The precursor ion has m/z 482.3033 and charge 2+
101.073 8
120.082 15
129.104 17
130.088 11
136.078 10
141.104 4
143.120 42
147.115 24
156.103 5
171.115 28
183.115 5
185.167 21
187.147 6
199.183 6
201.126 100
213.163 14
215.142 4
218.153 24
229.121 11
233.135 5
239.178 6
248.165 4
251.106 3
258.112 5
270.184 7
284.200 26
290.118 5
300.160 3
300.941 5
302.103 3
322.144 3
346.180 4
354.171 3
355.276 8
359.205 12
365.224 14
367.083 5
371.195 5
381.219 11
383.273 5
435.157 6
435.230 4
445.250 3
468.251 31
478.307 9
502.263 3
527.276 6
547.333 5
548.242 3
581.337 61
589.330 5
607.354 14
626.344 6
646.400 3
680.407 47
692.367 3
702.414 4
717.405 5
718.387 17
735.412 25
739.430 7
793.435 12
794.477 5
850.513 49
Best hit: LGLVISYAK 99%
Mods: none
Formula: C46H78N10O12
Calculated mass: 962.5801 Da
Precursor mass error: +12.4 ppm
Bonds covered: 8 of 8
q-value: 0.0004
Measured neutral mass: 962.592 Da
Residues whose order the peaks leave open: none
Fragment annotation: 147.115 -> y1, 218.153 -> y2, 381.219 -> y3, 468.251 -> y4, 581.337 -> y5, 680.407 -> y6, 850.513 -> y8, 171.115 -> b2, 284.200 -> b3, 383.273 -> b4, 129.104 -> y1-18, 130.088 -> y1-17, 201.126 -> y2-17, 143.120 -> a2, 355.276 -> a4, 185.167 -> internal LV-28, 213.163 -> internal LV, 251.106 -> internal SY, 270.184 -> internal GLV, 322.144 -> internal SYA, 435.230 -> internal ISYA, 136.078 -> immonium Y
Likely co-fragmented peptide: DIQEIFAK (2+), giving 229.121 -> b2, 365.224 -> y3, 478.307 -> y4, 607.354 -> y5, 735.412 -> y6

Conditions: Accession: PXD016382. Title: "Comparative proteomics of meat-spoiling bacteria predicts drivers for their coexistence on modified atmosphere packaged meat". Sample details: material: bacterial cells; medium: meat simulation medium; time: exponential growth phase. Digested with trypsin. Note that the data were acquired on Q Exactive HF-X with HCD fragmentation.